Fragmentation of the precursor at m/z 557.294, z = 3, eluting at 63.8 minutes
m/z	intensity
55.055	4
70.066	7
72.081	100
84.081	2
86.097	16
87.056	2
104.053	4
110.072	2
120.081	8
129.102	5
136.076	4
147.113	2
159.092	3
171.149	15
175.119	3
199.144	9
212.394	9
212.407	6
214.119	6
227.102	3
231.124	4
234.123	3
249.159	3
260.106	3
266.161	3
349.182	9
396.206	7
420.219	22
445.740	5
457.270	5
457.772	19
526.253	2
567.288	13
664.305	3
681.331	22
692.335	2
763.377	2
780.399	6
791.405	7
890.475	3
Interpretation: KHPDVDVVVNFASSR
Match confidence: 99%
Modifications: none
Molecular formula: C73H116N22O23
Bond coverage: 9 of 14
From protein: ATP-citrate synthase (CNAG_04640, J9W0K1)
Protein positions: 604-618
Protein's organism: Cryptococcus neoformans
Precursor neutral mass: 1668.860 Da
Residues whose order the peaks leave open: K1-H2, P3-D6
Peak assignments: 70.066 -> immonium P, 72.081 -> immonium V, 84.081 -> immonium K-NH3, 87.056 -> immonium N, 110.072 -> immonium H, 120.081 -> immonium F, 171.149 -> int. VV-CO, 175.119 -> y(1), 199.144 -> int. VV, 214.119 -> int. VN, 266.161 -> b(2), 349.182 -> y(3), 396.206 -> b(7)^2, 420.219 -> y(4), 445.740 -> b(8)^2, 526.253 -> int. PDVDV, 567.288 -> y(5), 664.305 -> y(6)-NH3, 681.331 -> y(6), 692.335 -> b(6), 763.377 -> y(7)-NH3, 780.399 -> y(7), 791.405 -> b(7), 890.475 -> b(8)

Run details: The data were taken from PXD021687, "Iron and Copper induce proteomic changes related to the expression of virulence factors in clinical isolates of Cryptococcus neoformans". Sample origin: Cryptococcus neoformans VNI. Sample details: strain: clinical isolate 2807 (VNI); material: cytoplasmic protein extract of yeast cells; medium: minimal medium. Proteins were digested with trypsin. Run on Q Exactive HF.